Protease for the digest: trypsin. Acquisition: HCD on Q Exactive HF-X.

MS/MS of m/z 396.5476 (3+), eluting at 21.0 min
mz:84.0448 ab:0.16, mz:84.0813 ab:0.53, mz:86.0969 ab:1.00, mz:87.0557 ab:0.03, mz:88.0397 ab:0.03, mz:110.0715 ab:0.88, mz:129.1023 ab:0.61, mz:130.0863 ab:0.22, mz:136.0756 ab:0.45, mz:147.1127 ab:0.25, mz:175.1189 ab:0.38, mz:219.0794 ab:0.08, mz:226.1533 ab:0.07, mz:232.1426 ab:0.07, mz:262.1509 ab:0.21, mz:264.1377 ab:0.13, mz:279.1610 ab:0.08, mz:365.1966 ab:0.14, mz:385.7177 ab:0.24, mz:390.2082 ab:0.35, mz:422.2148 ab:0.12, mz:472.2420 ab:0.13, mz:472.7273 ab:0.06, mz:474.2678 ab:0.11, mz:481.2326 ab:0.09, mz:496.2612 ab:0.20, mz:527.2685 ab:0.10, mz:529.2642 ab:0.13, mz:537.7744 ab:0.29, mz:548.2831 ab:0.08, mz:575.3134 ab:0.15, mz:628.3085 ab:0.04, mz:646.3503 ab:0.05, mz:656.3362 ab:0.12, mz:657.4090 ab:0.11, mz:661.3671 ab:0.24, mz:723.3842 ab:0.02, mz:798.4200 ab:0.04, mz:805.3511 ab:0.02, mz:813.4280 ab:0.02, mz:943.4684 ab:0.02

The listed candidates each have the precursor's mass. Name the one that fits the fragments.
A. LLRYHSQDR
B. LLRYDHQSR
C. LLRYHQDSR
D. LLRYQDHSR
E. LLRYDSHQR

B. Matches among the b and y ions: 5 for A, 10 for B, 5 for C, 5 for D and 7 for E.

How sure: 99%
Peak identities: 86.10 imm(L/I), 110.07 imm(H), 136.08 imm(Y), 175.12 y1, 390.21 y3, 537.77 y8^2+, 661.37 b5, 262.15 y2, 84.04 imm(Q-NH3), 264.14 y4^2+, 529.26 y8-NH3^2+, 527.27 y4, 481.23 y7^2+, 548.28 int(LRYD), 798.42 b6, 88.04 imm(D), 805.35 y6